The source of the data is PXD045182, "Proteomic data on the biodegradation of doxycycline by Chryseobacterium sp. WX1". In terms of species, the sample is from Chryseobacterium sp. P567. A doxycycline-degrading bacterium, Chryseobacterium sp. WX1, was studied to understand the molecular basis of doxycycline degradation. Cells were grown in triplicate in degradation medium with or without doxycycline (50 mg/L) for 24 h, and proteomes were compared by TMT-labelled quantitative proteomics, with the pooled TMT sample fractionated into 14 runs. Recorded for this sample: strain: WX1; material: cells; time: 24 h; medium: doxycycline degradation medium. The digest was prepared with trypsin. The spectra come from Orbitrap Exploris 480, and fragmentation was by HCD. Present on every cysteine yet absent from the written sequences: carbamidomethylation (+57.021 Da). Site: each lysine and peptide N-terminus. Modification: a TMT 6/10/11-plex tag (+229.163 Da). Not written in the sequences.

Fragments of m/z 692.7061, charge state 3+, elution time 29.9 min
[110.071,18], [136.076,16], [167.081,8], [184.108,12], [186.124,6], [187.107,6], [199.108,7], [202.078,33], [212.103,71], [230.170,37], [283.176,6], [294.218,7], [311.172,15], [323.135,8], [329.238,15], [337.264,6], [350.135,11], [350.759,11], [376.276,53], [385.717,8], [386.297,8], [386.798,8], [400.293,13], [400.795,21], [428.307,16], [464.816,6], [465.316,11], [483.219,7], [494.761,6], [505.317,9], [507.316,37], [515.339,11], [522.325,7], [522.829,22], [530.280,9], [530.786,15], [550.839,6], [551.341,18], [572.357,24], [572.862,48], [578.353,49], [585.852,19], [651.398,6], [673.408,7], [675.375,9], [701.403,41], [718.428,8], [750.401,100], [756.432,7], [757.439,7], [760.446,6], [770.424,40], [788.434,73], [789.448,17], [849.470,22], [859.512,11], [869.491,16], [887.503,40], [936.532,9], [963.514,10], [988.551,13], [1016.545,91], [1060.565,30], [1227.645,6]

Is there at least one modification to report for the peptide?
Yes. Modification list: deamidation on N13.

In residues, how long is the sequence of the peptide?
Length: 16 residues.

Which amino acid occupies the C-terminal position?
Lysine, symbol K.

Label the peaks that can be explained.
y1 +K 376.28; y2 +M 507.32; y3 +A 578.35; y5 +GN(deam) 750.40; y6 +V 849.47; y7 +N 963.51; y8 +P 1060.57; y8^2+ 530.79; b1 +V 329.24; b2 +V 428.31; b3 +S 515.34; b4 +G 572.36; b5 +E 701.40; b6 +S 788.43; b7 +V 887.50; b8 +E 1016.55; b10 +PN 1227.65; b6-H2O 770.42; b7-H2O 869.49; a5 673.41; a7 859.51; a8 988.55; int. PN-CO 184.11; int. VS 187.11; int. PN 212.10; int. PNV 311.17; int. PNVGN(deam) 483.22; whole tag 230.17

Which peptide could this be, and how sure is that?
VVSGESVEPNVGN(deam)AMK
Chance of being right: 0.95

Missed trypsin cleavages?
None.

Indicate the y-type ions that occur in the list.
y1, y2, y3, y5, y6, y7 and y8.